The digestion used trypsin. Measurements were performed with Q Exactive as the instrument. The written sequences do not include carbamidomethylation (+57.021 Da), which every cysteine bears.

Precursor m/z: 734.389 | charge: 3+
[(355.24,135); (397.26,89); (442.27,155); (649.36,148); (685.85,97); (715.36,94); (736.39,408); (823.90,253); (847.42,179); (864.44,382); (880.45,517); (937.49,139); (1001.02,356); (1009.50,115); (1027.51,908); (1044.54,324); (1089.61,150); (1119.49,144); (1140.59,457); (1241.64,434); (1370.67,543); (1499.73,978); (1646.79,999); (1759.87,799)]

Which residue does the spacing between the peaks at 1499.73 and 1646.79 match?
That is a gap of 147.06, so it matches phenylalanine (F) (residue mass 147.07).

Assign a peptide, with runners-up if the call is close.
1) ISGAILFEETLYQSTTDGKK, probability 0.90

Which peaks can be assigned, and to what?
y6: 649.36
y7: 736.39
y8: 864.44
y9: 1027.51
y10: 1140.59
y11: 1241.64
y12: 1370.67
y12^2: 685.85
y13: 1499.73
y14: 1646.79
y14^2: 823.90
y15: 1759.87
y15^2: 880.45
y18^2: 1001.02
y19^2: 1044.54
b5: 442.27
y8-NH3: 847.42
y9-H2O: 1009.50

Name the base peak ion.
The ion y14 gives the peak at m/z 1646.79; it corresponds to the last 14 residues (FEETLYQSTTDGKK), charge 1+.